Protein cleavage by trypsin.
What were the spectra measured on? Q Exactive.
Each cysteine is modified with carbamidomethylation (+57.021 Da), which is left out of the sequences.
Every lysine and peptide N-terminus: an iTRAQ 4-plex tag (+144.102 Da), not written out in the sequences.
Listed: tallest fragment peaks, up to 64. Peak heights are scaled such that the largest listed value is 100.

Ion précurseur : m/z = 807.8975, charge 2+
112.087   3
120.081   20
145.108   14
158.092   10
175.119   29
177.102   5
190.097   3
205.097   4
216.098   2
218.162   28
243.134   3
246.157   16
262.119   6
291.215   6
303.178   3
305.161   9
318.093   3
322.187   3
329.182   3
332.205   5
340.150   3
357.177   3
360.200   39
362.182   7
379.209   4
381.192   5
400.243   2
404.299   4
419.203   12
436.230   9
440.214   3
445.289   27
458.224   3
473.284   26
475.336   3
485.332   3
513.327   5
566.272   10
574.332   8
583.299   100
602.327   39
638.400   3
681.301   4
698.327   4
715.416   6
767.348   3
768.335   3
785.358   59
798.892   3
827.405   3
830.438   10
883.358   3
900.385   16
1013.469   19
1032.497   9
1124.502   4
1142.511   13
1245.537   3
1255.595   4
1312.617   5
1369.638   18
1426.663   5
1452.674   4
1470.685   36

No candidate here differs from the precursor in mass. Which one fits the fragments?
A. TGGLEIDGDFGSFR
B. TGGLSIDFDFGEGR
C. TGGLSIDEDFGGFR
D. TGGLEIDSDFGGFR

D.

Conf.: very high, 99%
Matched peaks: immonium R-NH3 (112.087), immonium F (120.081), tag ion (145.108), y1-NH3 (158.092), y1 (175.119), internal FG-CO (177.102), internal FG (205.097), a1 (218.162), internal LE (243.134), b1 (246.157), internal FGG (262.119), b2 (303.178), y2-NH3 (305.161), internal DSD (318.093), y2 (322.187), a3 (332.205), internal GGLE (357.177), b3 (360.200), y3-NH3 (362.182), y3 (379.209), y4-NH3 (419.203), y4 (436.230), a4 (445.289), b4 (473.284), y5-NH3 (566.272), a5 (574.332), y5 (583.299), b5 (602.327), y6-NH3 (681.301), y6 (698.327), b6 (715.416), y7-H2O (767.348), y7-NH3 (768.335), y7 (785.358), precursor-H2O++ (798.892), b7 (830.438), y8-NH3 (883.358), y8 (900.385), y9 (1013.469), b9 (1032.497), y10-H2O (1124.502), y10 (1142.511), y11 (1255.595), y12 (1312.617), y13 (1369.638)